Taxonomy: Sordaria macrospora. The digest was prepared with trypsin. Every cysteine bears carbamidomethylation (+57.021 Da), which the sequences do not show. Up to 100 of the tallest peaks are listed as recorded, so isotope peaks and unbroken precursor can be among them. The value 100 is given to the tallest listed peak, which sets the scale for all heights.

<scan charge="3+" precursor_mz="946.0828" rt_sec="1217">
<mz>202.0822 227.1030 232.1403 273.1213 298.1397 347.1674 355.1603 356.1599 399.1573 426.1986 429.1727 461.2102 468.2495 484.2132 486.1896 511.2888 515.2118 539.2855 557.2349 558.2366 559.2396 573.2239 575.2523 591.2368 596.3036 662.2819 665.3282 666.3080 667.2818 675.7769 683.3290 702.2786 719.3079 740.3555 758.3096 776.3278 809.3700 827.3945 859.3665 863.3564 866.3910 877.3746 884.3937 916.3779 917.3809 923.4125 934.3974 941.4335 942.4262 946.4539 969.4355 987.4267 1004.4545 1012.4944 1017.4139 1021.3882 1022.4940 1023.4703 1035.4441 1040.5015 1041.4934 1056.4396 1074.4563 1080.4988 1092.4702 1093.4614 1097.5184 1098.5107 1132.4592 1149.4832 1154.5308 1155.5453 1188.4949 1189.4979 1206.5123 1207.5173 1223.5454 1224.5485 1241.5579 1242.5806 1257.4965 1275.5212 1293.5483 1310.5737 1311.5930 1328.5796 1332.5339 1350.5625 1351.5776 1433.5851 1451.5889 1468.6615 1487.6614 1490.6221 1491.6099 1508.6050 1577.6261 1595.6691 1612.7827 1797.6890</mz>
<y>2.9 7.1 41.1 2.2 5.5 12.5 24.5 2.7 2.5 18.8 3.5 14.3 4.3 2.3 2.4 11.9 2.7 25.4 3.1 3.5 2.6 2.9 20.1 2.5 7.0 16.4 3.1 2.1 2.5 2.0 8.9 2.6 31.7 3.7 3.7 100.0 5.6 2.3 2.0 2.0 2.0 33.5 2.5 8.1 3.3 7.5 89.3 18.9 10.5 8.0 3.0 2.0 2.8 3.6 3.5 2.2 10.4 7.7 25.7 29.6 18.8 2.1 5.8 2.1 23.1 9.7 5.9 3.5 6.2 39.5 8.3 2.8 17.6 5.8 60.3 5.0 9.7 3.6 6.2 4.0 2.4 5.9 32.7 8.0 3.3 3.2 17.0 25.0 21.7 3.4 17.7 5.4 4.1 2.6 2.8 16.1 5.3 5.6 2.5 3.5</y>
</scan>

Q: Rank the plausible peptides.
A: APEQLGSGSGGVGGSSGTGSGGGTGTGGSNNDGR (very strong)

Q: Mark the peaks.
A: int SN (202.0822) | int PE (227.1030) | y2 (232.1403) | int GGGT (273.1213) | b3 (298.1397) | y3 (347.1674) | int PEQ (355.1603) | int PEQ isotope (356.1599) | b4 (426.1986) | y4 (461.2102) | a5 (511.2888) | b5 (539.2855) | y5-H2O (557.2349) | y5-NH3 (558.2366) | y5-NH3 isotope (559.2396) | y5 (575.2523) | b6 (596.3036) | y6 (662.2819) | b7-H2O (665.3282) | b7-NH3 (666.3080) | y16-NH3 2+ (667.2818) | y16 2+ (675.7769) | b7 (683.3290) | y7-NH3 (702.2786) | y7 (719.3079) | b8 (740.3555) | y8-H2O (758.3096) | y8 (776.3278) | b9-H2O (809.3700) | b9 (827.3945) | y9-H2O (859.3665) | b10-H2O (866.3910) | y9 (877.3746) | b10 (884.3937) | y10-H2O (916.3779) | y10-H2O isotope (917.3809) | b11-H2O (923.4125) | y10 (934.3974) | b11 (941.4335) | b12-H2O (1022.4940) | b12-NH3 (1023.4703) | y11 (1035.4441) | b12 (1040.5015) | y12-H2O (1074.4563) | b13-NH3 (1080.4988) | y12 (1092.4702) | b13 (1097.5184) | y13-NH3 (1132.4592) | y13 (1149.4832) | b14 (1154.5308) | y14-H2O (1188.4949) | y14-H2O isotope (1189.4979) | y14 (1206.5123) | y14 isotope (1207.5173) | b15-H2O (1223.5454) | b15-H2O isotope (1224.5485) | b15 (1241.5579) | y15-H2O (1275.5212) | y15 (1293.5483) | b16-H2O (1310.5737) | b16-NH3 (1311.5930) | y16-H2O (1332.5339) | y16 (1350.5625) | y16 isotope (1351.5776) | y17-H2O (1433.5851) | y17 (1451.5889) | b18-H2O (1468.6615) | y18-H2O (1490.6221) | y18-NH3 (1491.6099) | y18 (1508.6050) | y19-H2O (1577.6261) | y19 (1595.6691)